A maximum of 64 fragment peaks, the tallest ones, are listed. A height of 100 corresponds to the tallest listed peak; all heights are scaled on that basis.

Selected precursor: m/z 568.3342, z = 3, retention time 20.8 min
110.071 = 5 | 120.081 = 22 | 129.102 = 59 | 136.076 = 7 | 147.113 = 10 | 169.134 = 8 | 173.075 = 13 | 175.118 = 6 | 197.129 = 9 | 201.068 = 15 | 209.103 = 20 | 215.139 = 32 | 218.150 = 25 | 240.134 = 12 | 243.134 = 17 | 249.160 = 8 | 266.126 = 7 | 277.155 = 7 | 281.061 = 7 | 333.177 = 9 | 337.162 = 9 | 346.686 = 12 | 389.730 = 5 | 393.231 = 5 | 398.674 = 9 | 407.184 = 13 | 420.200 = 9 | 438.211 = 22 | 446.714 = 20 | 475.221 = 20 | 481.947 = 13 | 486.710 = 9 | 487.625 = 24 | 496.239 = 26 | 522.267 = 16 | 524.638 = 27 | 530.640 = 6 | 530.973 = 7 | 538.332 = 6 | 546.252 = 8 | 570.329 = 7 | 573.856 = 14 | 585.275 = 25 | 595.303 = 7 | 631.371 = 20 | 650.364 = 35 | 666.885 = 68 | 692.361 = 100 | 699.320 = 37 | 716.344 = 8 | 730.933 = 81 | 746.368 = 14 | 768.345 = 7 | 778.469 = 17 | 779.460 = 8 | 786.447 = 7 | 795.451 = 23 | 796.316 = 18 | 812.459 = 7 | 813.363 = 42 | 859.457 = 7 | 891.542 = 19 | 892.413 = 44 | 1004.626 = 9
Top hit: IEKADAALLKKEFAR
Confidence: 99%
Mods: none; Chemical formula: C77H131N21O22; Theoretical neutral mass: 1701.9778 Da; Precursor mass error: +1.8 ppm; Share of listed intensity explained: 37%; Cleavages seen: 13 of 14; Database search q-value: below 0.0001; From protein: Hyalurononglucosaminidase (Amuc_0052, B2ULA9); Location: 460-474; Taxon: Akkermansia muciniphila; Observed mass: 1701.981 Da; Order not fixed by the main ion series: F13-A14
Interpreted peaks: 120.081 immonium F | 175.118 y1 | 215.139 a2 | 243.134 b2 | 389.730 y6++ | 393.231 y3 | 487.625 y13+++ | 522.267 y4 | 530.640 y14+++ | 530.973 y14+++ M+1 | 538.332 y9++ | 573.856 y10++ | 631.371 y11++ | 650.364 y5 | 666.885 y12++ | 730.933 y13++ | 778.469 y6 | 786.447 y14-H2O++ | 795.451 y14++ | 812.459 b8 | 891.542 y7 | 1004.626 y8
Likely interfering peptide: AHGATFNNPCPVYDAK (3+, m/z 568.93): 147.113 y1 | 209.103 b2 | 218.150 y2 | 266.126 b3 | 333.177 y3 | 337.162 b4 | 438.211 b5 | 496.239 y4 | 585.275 b6 | 692.361 y6 | 699.320 b7 | 813.363 b8

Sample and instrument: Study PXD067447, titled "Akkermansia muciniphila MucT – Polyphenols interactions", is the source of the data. The sample analysed here came from Akkermansia muciniphila ATCC BAA-835. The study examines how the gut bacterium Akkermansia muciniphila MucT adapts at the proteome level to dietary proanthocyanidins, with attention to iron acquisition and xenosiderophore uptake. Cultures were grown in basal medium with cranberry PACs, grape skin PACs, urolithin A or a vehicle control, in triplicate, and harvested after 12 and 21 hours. Digest: trypsin. The instrument in this experiment was Orbitrap Exploris 480; ions were fragmented by HCD.